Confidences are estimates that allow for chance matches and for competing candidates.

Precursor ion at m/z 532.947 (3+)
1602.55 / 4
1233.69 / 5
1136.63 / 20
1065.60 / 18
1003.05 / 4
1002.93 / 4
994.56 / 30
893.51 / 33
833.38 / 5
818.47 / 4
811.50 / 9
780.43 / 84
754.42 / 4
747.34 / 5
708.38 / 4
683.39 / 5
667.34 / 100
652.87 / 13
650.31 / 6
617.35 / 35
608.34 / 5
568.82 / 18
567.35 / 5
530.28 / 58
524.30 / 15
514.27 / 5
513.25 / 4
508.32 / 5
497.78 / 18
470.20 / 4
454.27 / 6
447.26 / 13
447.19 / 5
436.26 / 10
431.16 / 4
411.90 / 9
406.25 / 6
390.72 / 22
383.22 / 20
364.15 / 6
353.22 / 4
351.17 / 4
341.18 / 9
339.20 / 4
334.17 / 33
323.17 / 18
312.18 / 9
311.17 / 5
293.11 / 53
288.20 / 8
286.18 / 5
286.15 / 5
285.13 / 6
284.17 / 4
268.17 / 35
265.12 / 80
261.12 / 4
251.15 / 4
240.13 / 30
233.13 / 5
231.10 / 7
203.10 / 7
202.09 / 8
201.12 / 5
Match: YEAPAATILHFAHR
Est. probability: 99%
Molecular formula: C74H109N21O19
Bonds covered: 11 of 13
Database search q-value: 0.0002
Source protein: Argininosuccinate synthase (argG, Q8KDE0)
Protein's organism: Chlorobaculum tepidum
Measured neutral mass: 1595.819 Da
Termini: one end was not made by the enzyme
Residues the ladder does not order: Y1-E2, H13-R14
What each peak is:
| m/z | ion |
|---|---|
| 240.13 | int. APA |
| 251.15 | int. LH |
| 265.12 | a2 |
| 268.17 | int. ATI-H2O |
| 285.13 | int. HF |
| 286.18 | int. ATI |
| 293.11 | b2 |
| 311.17 | int. APAA |
| 312.18 | y2 |
| 334.17 | y5²⁺ |
| 341.18 | int. PAAT |
| 364.15 | b3 |
| 383.22 | y3 |
| 390.72 | y6²⁺ |
| 411.90 | y11³⁺ |
| 447.26 | y7²⁺ |
| 454.27 | int. PAATI |
| 497.78 | y8²⁺ |
| 513.25 | y4-NH3 |
| 524.30 | y9-H2O²⁺ |
| 530.28 | y4 |
| 567.35 | int. PAATIL |
| 568.82 | y10²⁺ |
| 608.34 | y11-H2O²⁺ |
| 617.35 | y11²⁺ |
| 650.31 | y5-NH3 |
| 652.87 | y12²⁺ |
| 667.34 | y5 |
| 708.38 | y13-H2O²⁺ |
| 780.43 | y6 |
| 893.51 | y7 |
| 994.56 | y8 |
| 1065.60 | y9 |
| 1136.63 | y10 |
| 1233.69 | y11 |

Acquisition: The sample was prepared from Chlorobaculum tepidum TLS. The proteins underwent trypsin digestion. Precursors were fragmented using HCD.